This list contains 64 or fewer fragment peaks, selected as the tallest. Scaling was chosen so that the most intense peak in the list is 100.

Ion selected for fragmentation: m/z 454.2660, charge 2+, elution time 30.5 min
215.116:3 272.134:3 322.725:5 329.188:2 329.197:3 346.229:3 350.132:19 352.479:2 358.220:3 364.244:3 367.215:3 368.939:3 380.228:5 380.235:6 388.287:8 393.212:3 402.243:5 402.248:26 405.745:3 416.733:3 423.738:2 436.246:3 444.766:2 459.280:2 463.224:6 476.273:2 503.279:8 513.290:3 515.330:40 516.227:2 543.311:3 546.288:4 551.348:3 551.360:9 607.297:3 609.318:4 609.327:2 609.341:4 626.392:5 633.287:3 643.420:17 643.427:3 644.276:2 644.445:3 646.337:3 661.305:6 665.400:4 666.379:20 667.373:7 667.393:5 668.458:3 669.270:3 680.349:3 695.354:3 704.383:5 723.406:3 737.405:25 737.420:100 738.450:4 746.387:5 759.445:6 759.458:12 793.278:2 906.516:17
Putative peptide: GIADYLKK (fairly confident, 90%)
Chemical formula: C42H70N10O12; Share of listed intensity explained: 32%; Bonds covered: 4 of 7; Residues the ladder does not order: G1-I2, L6-K8
Annotation: y6 = 737.420, y5 = 666.379, internal-ADY = 350.132, y4 = 551.360, y3 = 388.287

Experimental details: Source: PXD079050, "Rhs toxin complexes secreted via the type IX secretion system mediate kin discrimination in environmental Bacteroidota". The sample was prepared from Chryseobacterium nematophagum. Conditions of this sample: material: culture supernatant (secreted proteins); genotype: wild type; time: overnight culture; extract: TCA precipitation. The proteins were cleaved with trypsin. Instrument for these spectra: timsTOF HT.